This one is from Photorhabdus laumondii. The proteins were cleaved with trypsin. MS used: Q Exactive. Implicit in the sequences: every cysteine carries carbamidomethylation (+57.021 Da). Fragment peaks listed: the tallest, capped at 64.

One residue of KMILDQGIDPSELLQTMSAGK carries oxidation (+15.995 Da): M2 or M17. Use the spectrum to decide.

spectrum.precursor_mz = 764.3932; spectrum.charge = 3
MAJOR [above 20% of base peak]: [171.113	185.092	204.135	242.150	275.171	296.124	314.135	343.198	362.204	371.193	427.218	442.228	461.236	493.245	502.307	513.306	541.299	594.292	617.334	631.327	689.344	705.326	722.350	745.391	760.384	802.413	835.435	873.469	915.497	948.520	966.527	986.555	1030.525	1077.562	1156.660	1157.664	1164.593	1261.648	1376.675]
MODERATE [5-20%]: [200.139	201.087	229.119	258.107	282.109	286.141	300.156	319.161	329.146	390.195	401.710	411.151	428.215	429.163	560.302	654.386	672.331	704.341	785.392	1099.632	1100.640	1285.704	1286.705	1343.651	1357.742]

Site: M2. Peptide: KM[Oxidation]ILDQGIDPSELLQTMSAGK. The modification must be on M2, not on M17, to fit y7 at 722.350, y8 at 835.435 and b9 at 1030.525.

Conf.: very strong, 99%
Assigned peaks:
m/z 185.092: int PS
m/z 204.135: y2
m/z 229.119: int LD
m/z 275.171: y3
m/z 286.141: int GID
m/z 296.124: int PSE-H2O
m/z 314.135: int PSE
m/z 343.198: int LQT
m/z 362.204: y4
m/z 401.710: b7²⁺
m/z 427.218: int PSEL
m/z 429.163: int DPSE
m/z 493.245: y5
m/z 502.307: b4
m/z 594.292: y6
m/z 617.334: b5
m/z 631.327: y12²⁺
m/z 672.331: b12²⁺
m/z 704.341: y7-H2O
m/z 705.326: y7-NH3
m/z 722.350: y7
m/z 745.391: b6
m/z 802.413: b7
m/z 835.435: y8
m/z 915.497: b8
m/z 948.520: y9
m/z 966.527: b9-CH4SO
m/z 1030.525: b9
m/z 1077.562: y10
m/z 1164.593: y11
m/z 1261.648: y12
m/z 1343.651: b12
m/z 1376.675: y13
Likely co-fragmented peptide: VAAEGIILAEVAADGK, charge 2, m/z 763.93; its peaks: b2 171.113, b3 242.150, y3 319.161, b4 371.193, y4 390.195, b5 428.215, y5 461.236, b6 541.299, y6 560.302, b7 654.386, y7 689.344, y8 760.384, y9 873.469, y10 986.555, y11 1099.632, y12 1156.660, y13 1285.704